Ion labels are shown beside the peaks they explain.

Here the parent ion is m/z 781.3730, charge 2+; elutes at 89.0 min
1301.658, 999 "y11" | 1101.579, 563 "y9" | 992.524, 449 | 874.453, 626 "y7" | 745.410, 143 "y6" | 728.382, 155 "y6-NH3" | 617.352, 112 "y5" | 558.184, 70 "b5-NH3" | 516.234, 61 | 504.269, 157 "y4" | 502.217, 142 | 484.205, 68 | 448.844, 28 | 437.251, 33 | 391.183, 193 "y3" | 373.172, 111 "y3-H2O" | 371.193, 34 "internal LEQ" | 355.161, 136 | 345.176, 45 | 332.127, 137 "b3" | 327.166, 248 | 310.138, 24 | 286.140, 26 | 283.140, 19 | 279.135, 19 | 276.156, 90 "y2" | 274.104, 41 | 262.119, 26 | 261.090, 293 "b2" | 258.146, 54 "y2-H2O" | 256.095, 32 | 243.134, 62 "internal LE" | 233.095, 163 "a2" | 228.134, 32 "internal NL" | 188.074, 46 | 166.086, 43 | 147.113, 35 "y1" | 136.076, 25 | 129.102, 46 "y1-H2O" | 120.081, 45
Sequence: MEAENLEQLIDQ[Deamidated]K
Confidence in the match: firm
Elemental formula: C65H108N16O26S | Monoisotopic mass: 1560.7341 Da | Precursor mass error: -1.7 ppm | Bonds covered: 10 of 12 | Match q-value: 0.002 | Measured neutral mass: 1560.731 Da | Residues whose order the peaks leave open: M1-E2, N5-L6

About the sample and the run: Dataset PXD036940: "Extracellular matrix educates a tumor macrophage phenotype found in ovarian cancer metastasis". The sample material stems from Homo sapiens. Protease used: trypsin. The instrument was Q Exactive.